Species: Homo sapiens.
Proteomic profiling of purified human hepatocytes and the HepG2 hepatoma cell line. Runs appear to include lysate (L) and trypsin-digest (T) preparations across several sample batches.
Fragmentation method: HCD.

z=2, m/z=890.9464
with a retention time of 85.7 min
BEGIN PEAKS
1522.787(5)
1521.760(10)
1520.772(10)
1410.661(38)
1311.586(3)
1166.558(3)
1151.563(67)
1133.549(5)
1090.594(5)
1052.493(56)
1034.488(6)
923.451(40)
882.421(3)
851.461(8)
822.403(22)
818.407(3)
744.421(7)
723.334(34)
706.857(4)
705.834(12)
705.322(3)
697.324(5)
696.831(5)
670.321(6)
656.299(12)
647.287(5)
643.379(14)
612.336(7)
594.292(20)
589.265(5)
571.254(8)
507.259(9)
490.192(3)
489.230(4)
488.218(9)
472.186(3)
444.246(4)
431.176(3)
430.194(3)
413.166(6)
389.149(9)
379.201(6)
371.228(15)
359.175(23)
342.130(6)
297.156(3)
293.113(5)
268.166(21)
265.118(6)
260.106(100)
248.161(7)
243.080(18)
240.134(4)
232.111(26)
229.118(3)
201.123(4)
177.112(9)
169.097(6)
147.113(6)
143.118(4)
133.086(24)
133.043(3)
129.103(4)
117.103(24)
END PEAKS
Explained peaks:
ion	m/z
y1-H2O+	129.103
imm C(cam)	133.043
y1+	147.113
internal-TV	201.123
internal-VE	229.118
internal-VC[Carbamidomethyl]-CO	232.111
y2+	248.161
internal-VC[Carbamidomethyl]	260.106
internal-VC[Carbamidomethyl]V	359.175
b3+	371.228
y3+	379.201
internal-C[Carbamidomethyl]VE	389.149
internal-VC[Carbamidomethyl]VE	488.218
y5+	507.259
y6+	594.292
y12++	656.299
y13-H2O++	696.831
y13-NH3++	697.324
y7-H2O+	705.322
y13++	705.834
y7+	723.334
y8+	822.403
y9+	923.451
y10-H2O+	1034.488
y10+	1052.493
y11-H2O+	1133.549
y11+	1151.563
y12+	1311.586
y13+	1410.661
Putative IDs:
1) LEKVC[Carbamidomethyl]VETVESGAMTK (confidence 0.99)
Formula: C74H129N19O27S2
Explained intensity: 68%
Bonds covered: 12 of 15
From protein: Isocitrate dehydrogenase [NADP], mitochondrial (IDH2, P48735)
Location: 398-413
Species: Homo sapiens
Measured neutral mass: 1779.878 Da